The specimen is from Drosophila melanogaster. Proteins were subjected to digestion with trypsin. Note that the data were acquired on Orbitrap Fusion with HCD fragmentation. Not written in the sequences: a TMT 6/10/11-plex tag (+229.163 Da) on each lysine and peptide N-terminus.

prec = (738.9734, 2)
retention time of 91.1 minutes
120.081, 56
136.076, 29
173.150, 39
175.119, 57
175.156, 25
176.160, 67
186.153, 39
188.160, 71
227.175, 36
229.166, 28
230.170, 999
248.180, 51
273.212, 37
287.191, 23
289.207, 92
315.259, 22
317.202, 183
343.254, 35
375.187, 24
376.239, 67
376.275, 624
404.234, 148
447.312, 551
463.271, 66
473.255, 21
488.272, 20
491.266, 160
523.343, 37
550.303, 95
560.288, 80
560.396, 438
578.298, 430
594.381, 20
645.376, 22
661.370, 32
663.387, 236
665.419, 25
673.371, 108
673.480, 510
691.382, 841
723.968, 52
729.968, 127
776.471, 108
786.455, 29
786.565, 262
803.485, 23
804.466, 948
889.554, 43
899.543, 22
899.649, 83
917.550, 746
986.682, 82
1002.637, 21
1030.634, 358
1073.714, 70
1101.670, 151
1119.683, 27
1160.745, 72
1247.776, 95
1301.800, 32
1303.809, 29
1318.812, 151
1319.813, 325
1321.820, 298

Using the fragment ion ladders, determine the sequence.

The precursor has m/z 738.9734 and charge 2+, which gives a neutral mass of 1475.932 Da.

y fragments, read from the C-terminus, starting with one water and one proton (19.018):
y1 376.275: +357.257 = K(+229.16)
y2 447.312: +71.037 = A
y3 560.396: +113.084 = L/I
y4 673.480: +113.084 = L/I
y5 786.565: +113.085 = L/I
y6 899.649: +113.084 = L/I
y7 986.682: +87.033 = S
y8 1073.714: +87.032 = S
y9 1160.745: +87.031 = S
Spacing between the final y ion and MH+: 316.19 = S with the terminal +229.16

b ions: N-terminus first, starting mass one proton (1.007):
b1 317.202: +316.195 = S with the terminal +229.16
b2 404.234: +87.032 = S
b3 491.266: +87.032 = S
b4 578.298: +87.032 = S
b5 691.382: +113.084 = L/I
b6 804.466: +113.084 = L/I
b7 917.550: +113.084 = L/I
b8 1030.634: +113.084 = L/I
b9 1101.670: +71.036 = A
MH+ less water exceeds the last b ion by 357.26, corresponding to K(+229.16)

SSSSLILLAK is the matched peptide, and its calculated mass is 1475.933 Da. The mass differences alone cannot distinguish L from I.

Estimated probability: 0.99
What each peak is: [(227.175, "internal-LI"), (230.170, "tag ion"), (289.207, "a1+"), (317.202, "b1+"), (375.187, "internal-SSSL"), (376.239, "a2+"), (376.275, "y1+"), (404.234, "b2+"), (447.312, "y2+"), (463.271, "a3+"), (473.255, "b3-H2O+"), (491.266, "b3+"), (550.303, "a4+"), (560.288, "b4-H2O+"), (560.396, "y3+"), (578.298, "b4+"), (663.387, "a5+"), (673.371, "b5-H2O+"), (673.480, "y4+"), (691.382, "b5+"), (729.968, "prec-H2O++"), (776.471, "a6+"), (786.455, "b6-H2O+"), (786.565, "y5+"), (804.466, "b6+"), (889.554, "a7+"), (899.543, "b7-H2O+"), (899.649, "y6+"), (917.550, "b7+"), (986.682, "y7+"), (1002.637, "a8+"), (1030.634, "b8+"), (1073.714, "y8+"), (1101.670, "b9+"), (1160.745, "y9+")]